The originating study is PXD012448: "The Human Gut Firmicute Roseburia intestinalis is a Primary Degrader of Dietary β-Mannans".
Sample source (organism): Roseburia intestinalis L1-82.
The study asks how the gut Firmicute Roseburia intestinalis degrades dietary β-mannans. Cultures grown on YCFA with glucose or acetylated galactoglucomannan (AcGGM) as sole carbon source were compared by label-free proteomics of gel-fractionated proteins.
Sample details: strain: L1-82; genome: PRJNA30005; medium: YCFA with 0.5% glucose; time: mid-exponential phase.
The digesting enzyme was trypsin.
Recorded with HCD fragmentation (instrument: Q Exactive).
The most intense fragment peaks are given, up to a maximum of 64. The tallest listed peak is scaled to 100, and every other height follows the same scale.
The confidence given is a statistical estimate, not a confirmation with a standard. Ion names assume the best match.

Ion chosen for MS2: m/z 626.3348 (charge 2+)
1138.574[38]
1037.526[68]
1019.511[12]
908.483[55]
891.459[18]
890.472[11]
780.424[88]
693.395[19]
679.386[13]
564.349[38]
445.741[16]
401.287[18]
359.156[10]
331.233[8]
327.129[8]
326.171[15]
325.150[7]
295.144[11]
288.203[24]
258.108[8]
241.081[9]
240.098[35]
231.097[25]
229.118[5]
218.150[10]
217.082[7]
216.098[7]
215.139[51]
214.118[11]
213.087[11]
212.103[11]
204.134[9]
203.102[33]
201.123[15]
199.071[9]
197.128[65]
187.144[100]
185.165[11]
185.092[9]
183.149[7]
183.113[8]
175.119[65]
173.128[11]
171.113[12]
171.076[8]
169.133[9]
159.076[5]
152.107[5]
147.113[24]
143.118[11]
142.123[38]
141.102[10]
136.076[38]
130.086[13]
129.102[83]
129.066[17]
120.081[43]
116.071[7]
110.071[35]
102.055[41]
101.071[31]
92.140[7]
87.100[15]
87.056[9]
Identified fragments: immonium Q 101.071, immonium E 102.055, immonium Y 136.076, y1 175.119, a2 187.144, b2-18 197.128, SE-18 internal 199.071, TE-28 internal 203.102, TE-18 internal 213.087, b2 215.139, QS internal 216.098, SE internal 217.082, TE internal 231.097, EQ-18 internal 240.098, EQ internal 258.108, y2 288.203, b3-18 326.171, TEQ internal 359.156, y3 401.287, y7-18(2+) 445.741, y4 564.349, y5 693.395, y6 780.424, y7-18 890.472, y7-17 891.459, y7 908.483, y8-18 1019.511, y8 1037.526, y9 1138.574
Candidate: ITEQSEYLIR [almost certain]
Mods: none
Calculated mass: 1250.6507 Da
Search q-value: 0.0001
Protein match: Bifunctional xylanase/deacetylase (RIL182_02701, C7GD91)
Location: 43-52
Precursor neutral mass: 1250.655 Da